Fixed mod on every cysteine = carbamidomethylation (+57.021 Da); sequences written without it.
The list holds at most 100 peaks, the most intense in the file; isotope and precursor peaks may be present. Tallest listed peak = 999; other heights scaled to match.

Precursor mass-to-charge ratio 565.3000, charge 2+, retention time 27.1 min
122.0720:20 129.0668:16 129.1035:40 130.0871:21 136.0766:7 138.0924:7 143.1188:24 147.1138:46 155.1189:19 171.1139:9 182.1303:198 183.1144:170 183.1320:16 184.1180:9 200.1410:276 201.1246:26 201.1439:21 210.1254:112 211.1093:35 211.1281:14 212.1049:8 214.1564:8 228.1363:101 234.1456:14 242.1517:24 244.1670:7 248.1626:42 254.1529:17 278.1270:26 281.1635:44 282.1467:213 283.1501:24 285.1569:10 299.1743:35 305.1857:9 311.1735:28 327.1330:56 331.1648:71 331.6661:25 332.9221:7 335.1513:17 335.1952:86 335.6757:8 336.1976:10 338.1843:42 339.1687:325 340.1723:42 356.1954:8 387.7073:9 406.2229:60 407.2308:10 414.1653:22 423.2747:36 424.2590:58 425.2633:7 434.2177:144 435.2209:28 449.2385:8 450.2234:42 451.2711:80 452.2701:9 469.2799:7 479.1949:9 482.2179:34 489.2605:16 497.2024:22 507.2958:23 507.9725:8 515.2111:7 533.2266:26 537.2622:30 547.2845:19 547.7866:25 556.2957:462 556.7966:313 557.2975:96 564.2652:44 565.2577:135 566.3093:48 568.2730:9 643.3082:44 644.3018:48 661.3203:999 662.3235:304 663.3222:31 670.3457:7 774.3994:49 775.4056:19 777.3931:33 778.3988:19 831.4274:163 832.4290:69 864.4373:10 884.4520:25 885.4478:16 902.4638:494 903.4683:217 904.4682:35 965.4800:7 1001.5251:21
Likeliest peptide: QVAGLPNN(+0.98)STK
Estimated confidence: 98%
Alternatives: -
Modified residues: deamidation on N8
Mass error: +7.0 ppm
Protein match: Rho GTPase-activating protein 12 (ARHGAP12, Q8IWW6)
Taxon: Homo sapiens
Measured neutral mass: 1128.585 Da
Assignments:
* 147.1138 = y1 +K
* 248.1626 = y2 +T
* 335.1952 = y3 +S
* 450.2234 = y4 +N(+0.98)
* 661.3203 = y6 +PN
* 331.1648 = y6++
* 774.3994 = y7 +L
* 387.7073 = y7++
* 831.4274 = y8 +G
* 902.4638 = y9 +A
* 1001.5251 = y10 +V
* 228.1363 = b2 +QV
* 299.1743 = b3 +A
* 356.1954 = b4 +G
* 469.2799 = b5 +L
* 129.1035 = y1-H2O
* 130.0871 = y1-NH3
* 643.3082 = y6-H2O
* 884.4520 = y9-H2O
* 210.1254 = b2-H2O
* 211.1093 = b2-NH3
* 281.1635 = b3-H2O
* 282.1467 = b3-NH3
* 338.1843 = b4-H2O
* 339.1687 = b4-NH3
* 451.2711 = b5-H2O
* 777.3931 = b8-H2O
* 965.4800 = b10-H2O
* 200.1410 = a2
* 556.2957 = parent-H2O++
* 129.0668 = int AG
* 143.1188 = int VA-CO
* 171.1139 = int VA
* 212.1049 = int PN
* 242.1517 = int AGL
* 327.1330 = int PNN(+0.98)
* 414.1653 = int PNN(+0.98)S
* 515.2111 = int PNN(+0.98)ST
* 201.1439 = a2 M+1
* 211.1281 = b2-H2O M+1
* 283.1501 = b3-NH3 M+1
* 331.6661 = y6++ M+1
* 336.1976 = y3 M+1
* 340.1723 = b4-NH3 M+1
* 452.2701 = b5-H2O M+1
* 556.7966 = parent-H2O++ M+1
* 557.2975 = parent-H2O++ M+2
* 662.3235 = y6 M+1
* 663.3222 = y6 M+2
* 775.4056 = y7 M+1
* 778.3988 = b8-H2O M+1
* 832.4290 = y8 M+1
* 885.4478 = y9-H2O M+1
* 903.4683 = y9 M+1
* 904.4682 = y9 M+2

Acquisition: Organism of origin: Homo sapiens. Peptides were generated by digestion with trypsin. Fragmentation = HCD.